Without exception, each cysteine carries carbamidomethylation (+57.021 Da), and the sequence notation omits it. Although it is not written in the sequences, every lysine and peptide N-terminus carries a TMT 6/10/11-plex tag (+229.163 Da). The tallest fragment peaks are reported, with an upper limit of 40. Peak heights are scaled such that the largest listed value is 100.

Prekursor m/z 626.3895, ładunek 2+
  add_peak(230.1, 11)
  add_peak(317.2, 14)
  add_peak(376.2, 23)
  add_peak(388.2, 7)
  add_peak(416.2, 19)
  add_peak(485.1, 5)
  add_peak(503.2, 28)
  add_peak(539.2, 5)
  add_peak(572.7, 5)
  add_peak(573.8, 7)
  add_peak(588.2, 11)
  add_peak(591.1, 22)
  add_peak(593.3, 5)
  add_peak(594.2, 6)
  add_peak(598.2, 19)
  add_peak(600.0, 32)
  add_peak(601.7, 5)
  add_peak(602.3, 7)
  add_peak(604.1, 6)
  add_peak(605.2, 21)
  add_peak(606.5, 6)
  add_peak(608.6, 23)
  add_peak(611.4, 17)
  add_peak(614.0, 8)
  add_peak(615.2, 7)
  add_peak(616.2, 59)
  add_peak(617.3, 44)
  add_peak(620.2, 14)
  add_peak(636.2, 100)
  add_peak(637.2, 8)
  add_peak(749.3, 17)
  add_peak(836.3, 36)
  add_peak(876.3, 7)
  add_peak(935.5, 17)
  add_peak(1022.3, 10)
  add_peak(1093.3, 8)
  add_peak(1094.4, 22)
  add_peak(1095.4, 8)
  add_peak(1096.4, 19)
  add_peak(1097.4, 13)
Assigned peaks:
| m/z | ion |
|---|---|
| 317.2 | b1 |
| 376.2 | y1 |
| 388.2 | a2 |
| 416.2 | b2 |
| 485.1 | b3-H2O |
| 503.2 | b3 |
| 539.2 | y2 |
| 588.2 | a4 |
| 598.2 | b4-H2O |
| 616.2 | b4 |
| 636.2 | y3 |
| 637.2 | y3 iso1 |
| 749.3 | y4 |
| 836.3 | y5 |
| 876.3 | b6 |
| 935.5 | y6 |
First choice: SVSLPYK
How sure: confident
Other candidates: -
Modifications: only the fixed ones
Molecular formula: C53[13C]8H100N10[15N]2O15
Error: +0.3 ppm
Intensity explained: 54%
Source protein: Contactin-associated protein-like 4 (Cntnap4, Q99P47)
Residues: 323-329
Residues whose order the peaks leave open: none

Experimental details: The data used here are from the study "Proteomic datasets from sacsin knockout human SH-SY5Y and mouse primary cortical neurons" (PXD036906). organism=Mus musculus. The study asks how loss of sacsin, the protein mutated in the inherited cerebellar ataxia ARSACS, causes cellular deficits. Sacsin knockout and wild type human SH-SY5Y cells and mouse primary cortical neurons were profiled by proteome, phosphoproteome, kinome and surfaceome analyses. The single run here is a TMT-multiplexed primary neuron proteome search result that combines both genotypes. The digest was prepared with trypsin. The spectra were recorded with CID fragmentation. Fragment masses are of low resolution, good to about 0.5 m/z.